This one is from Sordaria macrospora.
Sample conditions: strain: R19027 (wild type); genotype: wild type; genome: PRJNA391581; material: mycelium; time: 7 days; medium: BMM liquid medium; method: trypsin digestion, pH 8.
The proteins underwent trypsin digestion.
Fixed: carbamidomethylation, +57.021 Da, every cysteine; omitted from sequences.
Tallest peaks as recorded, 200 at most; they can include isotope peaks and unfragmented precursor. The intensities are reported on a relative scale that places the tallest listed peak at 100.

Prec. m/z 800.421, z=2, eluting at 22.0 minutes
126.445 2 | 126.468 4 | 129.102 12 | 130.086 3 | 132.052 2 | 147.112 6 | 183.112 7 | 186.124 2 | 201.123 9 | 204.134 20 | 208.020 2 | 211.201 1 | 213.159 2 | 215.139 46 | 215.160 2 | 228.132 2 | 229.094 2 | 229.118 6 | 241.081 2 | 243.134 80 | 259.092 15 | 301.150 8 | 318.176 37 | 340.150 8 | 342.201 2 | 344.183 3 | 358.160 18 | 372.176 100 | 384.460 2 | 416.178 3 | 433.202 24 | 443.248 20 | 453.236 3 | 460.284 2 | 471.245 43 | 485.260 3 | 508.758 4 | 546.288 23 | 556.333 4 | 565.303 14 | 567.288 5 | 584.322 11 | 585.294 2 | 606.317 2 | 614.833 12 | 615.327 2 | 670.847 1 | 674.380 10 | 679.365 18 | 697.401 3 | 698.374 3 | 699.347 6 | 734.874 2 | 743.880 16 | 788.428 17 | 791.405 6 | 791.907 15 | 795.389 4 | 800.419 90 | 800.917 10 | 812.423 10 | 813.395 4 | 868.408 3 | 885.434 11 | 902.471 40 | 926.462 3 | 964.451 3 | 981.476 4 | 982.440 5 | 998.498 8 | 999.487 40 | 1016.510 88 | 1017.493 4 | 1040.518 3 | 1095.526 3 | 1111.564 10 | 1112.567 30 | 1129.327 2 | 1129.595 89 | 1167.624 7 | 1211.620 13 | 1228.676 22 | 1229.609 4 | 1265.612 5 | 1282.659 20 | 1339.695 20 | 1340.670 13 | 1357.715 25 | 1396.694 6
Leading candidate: IEEVLNNNKLDNGK (confidence 99%)
Molecular formula: C67H114N20O25
Explained intensity: 94%
Bond coverage: 13 of 13
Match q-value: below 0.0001
Protein: HPt domain-containing protein (SMACR_06235, A0A8S8ZMH7)
Residues whose order the peaks leave open: none
Annotation: y1-H2O (129.102), y1-NH3 (130.086), y1 (147.112), y2-H2O (186.124), internal EV-CO (201.123), y2 (204.134), internal VL (213.159), a2 (215.139), internal LN (228.132), internal NN (229.094), internal EV (229.118), internal EE-H2O (241.081), b2 (243.134), internal EE (259.092), y3-NH3 (301.150), y3 (318.176), internal EEV-H2O (340.150), internal EVL (342.201), a3 (344.183), internal EEV (358.160), b3 (372.176), y4-NH3 (416.178), y4 (433.202), a4 (443.248), b4-H2O (453.236), b4 (471.245), y9++ (508.758), y5 (546.288), a5 (556.333), y10++ (565.303), b5 (584.322), y11-NH3++ (606.317), y11++ (614.833), y12-NH3++ (670.847), y6 (674.380), y12++ (679.365), b6 (698.374), y13-H2O++ (734.874), y13++ (743.880), y7 (788.428), p-H2O++ (791.405), p-NH3++ (791.907), b7-NH3 (795.389), p++ (800.419), p++ M+1 (800.917), b7 (812.423), y8-NH3 (885.434), y8 (902.471), b8 (926.462), y9-H2O (998.498), y9-NH3 (999.487), y9 (1016.510), y10-H2O (1111.564), y10-NH3 (1112.567), y10 (1129.595), b10 (1167.624), y11-NH3 (1211.620), y11 (1228.676), b11-NH3 (1265.612), b11 (1282.659), y12-H2O (1339.695), y12-NH3 (1340.670), y12 (1357.715), b12 (1396.694)